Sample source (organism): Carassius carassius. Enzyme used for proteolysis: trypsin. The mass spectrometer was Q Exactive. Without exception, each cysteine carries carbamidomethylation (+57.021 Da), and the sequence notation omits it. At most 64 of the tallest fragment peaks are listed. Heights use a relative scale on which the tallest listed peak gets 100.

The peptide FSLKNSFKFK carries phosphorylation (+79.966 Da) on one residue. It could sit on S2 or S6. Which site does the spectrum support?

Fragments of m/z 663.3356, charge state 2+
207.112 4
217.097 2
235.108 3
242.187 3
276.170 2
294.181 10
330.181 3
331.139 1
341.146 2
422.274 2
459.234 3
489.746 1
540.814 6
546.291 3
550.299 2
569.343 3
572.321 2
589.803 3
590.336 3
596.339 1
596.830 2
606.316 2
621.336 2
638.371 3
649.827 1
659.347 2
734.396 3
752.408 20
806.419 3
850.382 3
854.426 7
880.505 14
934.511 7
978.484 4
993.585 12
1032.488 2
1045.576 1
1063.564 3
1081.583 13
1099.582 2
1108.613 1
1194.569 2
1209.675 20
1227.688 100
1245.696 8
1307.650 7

Supporting ion data: b2 at 235.108, y8++ at 546.291 and y7 at 978.484. Fit: S6, not S2. The site is S6, that is, FSLKNS(ph)FKFK.

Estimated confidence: 99%
Fragment matches:
a2 207.112
b2-H2O 217.097
b2 235.108
internal-LK 242.187
y2-H2O 276.170
y2 294.181
b3-H2O 330.181
y3 422.274
y7++ 489.746
y9-H3PO4++ 540.814
y8++ 546.291
y4 569.343
b5-H2O 572.321
y9++ 589.803
b5 590.336
y5-H3PO4 638.371
b6-H3PO4 659.347
y6-H3PO4 752.408
b7-H3PO4 806.419
y6 850.382
y7-H3PO4 880.505
b8-H3PO4 934.511
y7 978.484
y8-H3PO4 993.585
b8 1032.488
b9-H3PO4 1081.583